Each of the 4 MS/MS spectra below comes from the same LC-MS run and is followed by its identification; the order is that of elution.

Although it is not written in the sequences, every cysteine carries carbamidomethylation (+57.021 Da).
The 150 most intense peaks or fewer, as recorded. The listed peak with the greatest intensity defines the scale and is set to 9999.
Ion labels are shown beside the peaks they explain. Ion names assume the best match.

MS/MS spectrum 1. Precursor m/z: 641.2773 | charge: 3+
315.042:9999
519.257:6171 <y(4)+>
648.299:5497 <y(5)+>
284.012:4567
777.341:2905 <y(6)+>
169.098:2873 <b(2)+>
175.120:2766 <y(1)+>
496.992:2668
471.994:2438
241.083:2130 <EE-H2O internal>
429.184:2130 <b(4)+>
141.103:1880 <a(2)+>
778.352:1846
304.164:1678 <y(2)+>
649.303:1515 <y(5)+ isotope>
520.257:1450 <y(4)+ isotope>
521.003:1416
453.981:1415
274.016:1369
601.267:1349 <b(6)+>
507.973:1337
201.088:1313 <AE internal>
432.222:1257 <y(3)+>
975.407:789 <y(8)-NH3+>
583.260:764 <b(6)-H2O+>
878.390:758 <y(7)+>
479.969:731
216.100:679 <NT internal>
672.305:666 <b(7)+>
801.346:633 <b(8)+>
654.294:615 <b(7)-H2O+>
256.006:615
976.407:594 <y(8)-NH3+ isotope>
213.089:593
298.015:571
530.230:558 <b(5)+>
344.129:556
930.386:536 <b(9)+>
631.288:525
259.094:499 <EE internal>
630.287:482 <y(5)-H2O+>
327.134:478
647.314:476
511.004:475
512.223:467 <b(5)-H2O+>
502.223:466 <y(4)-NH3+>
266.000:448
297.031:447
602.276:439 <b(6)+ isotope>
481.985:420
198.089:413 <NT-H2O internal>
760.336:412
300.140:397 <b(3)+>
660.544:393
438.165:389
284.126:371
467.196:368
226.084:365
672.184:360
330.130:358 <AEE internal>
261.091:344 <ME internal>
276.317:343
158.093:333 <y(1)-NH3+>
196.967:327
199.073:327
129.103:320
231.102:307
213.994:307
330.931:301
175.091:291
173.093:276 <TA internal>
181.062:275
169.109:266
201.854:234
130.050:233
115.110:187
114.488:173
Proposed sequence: PAMETAAEENTEQ(deam)SQER [99%]
Taxon: Homo sapiens | Residues the ladder does not order: P1-A2

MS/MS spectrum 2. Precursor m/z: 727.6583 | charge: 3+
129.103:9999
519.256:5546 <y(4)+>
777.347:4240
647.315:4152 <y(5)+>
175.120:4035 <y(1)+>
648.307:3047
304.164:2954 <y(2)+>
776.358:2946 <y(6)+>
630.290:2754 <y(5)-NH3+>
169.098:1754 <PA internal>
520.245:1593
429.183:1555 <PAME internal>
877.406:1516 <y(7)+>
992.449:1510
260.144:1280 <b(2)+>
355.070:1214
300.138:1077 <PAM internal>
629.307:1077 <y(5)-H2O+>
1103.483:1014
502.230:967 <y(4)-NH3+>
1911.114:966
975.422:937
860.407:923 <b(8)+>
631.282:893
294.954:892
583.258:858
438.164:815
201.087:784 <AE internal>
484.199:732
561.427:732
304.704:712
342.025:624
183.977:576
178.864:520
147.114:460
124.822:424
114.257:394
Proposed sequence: MKPAMETAAEEN(deam)TEQSQER [90%]
Taxon: Homo sapiens | Residues the ladder does not order: M1-K2, P3-A8, A9-N12, S16-Q17

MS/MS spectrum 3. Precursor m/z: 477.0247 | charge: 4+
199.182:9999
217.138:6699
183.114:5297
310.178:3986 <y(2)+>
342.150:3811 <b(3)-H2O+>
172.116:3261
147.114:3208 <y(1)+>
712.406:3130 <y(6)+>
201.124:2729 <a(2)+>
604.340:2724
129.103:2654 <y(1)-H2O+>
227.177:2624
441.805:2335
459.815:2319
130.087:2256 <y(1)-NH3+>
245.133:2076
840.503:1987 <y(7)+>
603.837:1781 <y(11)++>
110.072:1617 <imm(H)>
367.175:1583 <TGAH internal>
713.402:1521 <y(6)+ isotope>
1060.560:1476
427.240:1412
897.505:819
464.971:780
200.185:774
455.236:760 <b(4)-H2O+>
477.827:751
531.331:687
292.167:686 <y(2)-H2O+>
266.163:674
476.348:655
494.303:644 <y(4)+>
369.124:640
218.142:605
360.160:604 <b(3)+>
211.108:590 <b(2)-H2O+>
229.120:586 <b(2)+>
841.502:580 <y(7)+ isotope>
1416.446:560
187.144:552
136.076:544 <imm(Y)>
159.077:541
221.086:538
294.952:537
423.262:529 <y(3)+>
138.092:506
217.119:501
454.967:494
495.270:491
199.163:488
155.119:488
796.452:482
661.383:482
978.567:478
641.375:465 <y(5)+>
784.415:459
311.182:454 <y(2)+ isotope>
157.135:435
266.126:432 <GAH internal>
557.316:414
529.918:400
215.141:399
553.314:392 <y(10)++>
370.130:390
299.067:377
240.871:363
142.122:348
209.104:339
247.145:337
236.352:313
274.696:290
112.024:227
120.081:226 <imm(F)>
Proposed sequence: EVMILITGAHKAFALYK [99%]
Residues the ladder does not order: E1-V2, G8-H10

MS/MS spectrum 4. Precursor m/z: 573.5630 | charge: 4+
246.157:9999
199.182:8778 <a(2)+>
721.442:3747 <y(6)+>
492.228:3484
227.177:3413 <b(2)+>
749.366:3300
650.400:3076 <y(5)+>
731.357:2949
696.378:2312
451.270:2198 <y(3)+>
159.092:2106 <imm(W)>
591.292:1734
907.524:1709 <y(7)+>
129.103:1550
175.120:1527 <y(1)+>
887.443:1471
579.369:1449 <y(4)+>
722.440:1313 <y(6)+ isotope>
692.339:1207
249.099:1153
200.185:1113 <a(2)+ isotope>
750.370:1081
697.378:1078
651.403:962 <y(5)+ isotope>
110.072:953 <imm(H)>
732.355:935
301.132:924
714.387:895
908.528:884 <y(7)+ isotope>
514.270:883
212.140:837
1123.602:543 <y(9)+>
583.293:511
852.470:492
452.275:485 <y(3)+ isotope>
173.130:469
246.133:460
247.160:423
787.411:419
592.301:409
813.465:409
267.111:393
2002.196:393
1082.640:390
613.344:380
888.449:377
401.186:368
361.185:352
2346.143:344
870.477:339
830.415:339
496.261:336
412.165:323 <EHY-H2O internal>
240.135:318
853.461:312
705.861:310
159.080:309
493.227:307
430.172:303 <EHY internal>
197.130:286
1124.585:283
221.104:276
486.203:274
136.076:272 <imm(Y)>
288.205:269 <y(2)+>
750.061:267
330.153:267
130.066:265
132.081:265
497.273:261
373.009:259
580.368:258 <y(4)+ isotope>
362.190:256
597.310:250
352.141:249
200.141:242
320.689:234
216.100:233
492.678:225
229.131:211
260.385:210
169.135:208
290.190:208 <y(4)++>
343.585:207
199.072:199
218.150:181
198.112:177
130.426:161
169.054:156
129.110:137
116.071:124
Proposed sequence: LIILEHYSQASEWAAKYIR [99%]
Taxon: Homo sapiens | Residues the ladder does not order: I3-A10, S11-E12

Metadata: The sample was obtained from Homo sapiens. The proteins had been digested by trypsin. The peptide ions were fragmented by HCD.